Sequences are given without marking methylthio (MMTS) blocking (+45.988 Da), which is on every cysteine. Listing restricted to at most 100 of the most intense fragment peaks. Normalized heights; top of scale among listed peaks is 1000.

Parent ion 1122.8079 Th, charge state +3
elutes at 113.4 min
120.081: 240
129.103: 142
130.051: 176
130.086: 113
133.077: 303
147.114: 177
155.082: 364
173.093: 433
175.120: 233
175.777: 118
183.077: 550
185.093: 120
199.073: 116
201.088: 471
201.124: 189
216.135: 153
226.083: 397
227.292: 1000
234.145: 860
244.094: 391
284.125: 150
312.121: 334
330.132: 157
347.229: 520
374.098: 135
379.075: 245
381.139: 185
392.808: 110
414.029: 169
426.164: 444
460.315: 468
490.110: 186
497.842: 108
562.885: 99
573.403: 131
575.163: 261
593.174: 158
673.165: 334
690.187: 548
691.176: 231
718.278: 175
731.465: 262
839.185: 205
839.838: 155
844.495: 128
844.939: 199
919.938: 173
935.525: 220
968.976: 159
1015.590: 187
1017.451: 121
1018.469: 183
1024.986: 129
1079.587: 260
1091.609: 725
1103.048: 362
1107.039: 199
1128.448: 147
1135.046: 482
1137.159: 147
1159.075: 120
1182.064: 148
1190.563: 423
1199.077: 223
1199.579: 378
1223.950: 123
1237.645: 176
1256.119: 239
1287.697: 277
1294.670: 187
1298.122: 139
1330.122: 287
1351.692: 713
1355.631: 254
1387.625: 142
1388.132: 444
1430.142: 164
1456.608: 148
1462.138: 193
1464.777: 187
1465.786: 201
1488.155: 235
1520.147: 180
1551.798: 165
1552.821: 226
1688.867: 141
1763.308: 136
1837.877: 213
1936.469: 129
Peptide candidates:
1) EAENCDCLQGFQVCHSLGGGTGSGM(ox)GTLLISK [0.99]
PTMs: oxidation on M25
Formula: C135H220N38O48S7
Theoretical neutral mass: 3365.3987 Da
Error: +0.9 ppm
Matched intensity: 65%
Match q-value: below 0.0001
Measured neutral mass: 3365.402 Da
Order not shown by the fragments: E1-A2, C7-L8, G10-Q12, G20-T21, G22-S23, G24-M25, G26-T27
Labelled peaks: 147.11 -> y1+ | 234.15 -> y2+ | 347.23 -> y3+ | 460.32 -> y4+ | 573.40 -> y5+ | 731.47 -> y7+ | 935.53 -> y9+ | 1079.59 -> y11+ | 1237.65 -> y13+ | 1294.67 -> y14+ | 1351.69 -> y15+ | 1464.78 -> y16+ | 1551.80 -> y17+ | 1688.87 -> y18+ | 844.94 -> y18++ | 1837.88 -> y19+ | 968.98 -> y20++ | 1135.05 -> y23++ | 1199.08 -> y24++ | 1330.12 -> y26++ | 1387.63 -> y27++ | 1462.14 -> y28++ | 201.09 -> b2+ | 330.13 -> b3+ | 593.17 -> b5+ | 129.10 -> y1-H2O+ | 130.09 -> y1-NH3+ | 216.14 -> y2-H2O+ | 1287.70 -> y15-CH4SO+ | 1103.05 -> y23-CH4SO++ | 1190.56 -> y24-NH3++ | 1298.12 -> y26-CH4SO++ | 1355.63 -> y27-CH4SO++ | 183.08 -> b2-H2O+ | 312.12 -> b3-H2O+ | 426.16 -> b4-H2O+ | 575.16 -> b5-H2O+ | 690.19 -> b6-H2O+ | 691.18 -> b6-NH3+ | 839.19 -> b7-H2O+ | 173.09 -> a2+ | 201.12 -> int. SL | 226.08 -> int. EN-H2O | 244.09 -> int. EN | 374.10 -> int. CHS | 379.08 -> int. NCD | 414.03 -> int. CDC | 120.08 -> immonium F | 1199.58 -> y24++ 13C | 1388.13 -> y27++ 13C | 1465.79 -> y16+ 13C

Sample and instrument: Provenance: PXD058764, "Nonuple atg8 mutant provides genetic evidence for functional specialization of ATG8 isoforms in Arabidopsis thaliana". Origin (species): Arabidopsis thaliana. Conditions of this sample: strain: Col-0; material: seedlings, 7-day-old; extract: streptavidin pull-down of biotinylated proteins, on-bead trypsin digest. Digestion of the proteins employed trypsin. The measurements used Orbitrap Exploris 480 as the mass spectrometer and HCD for fragmentation.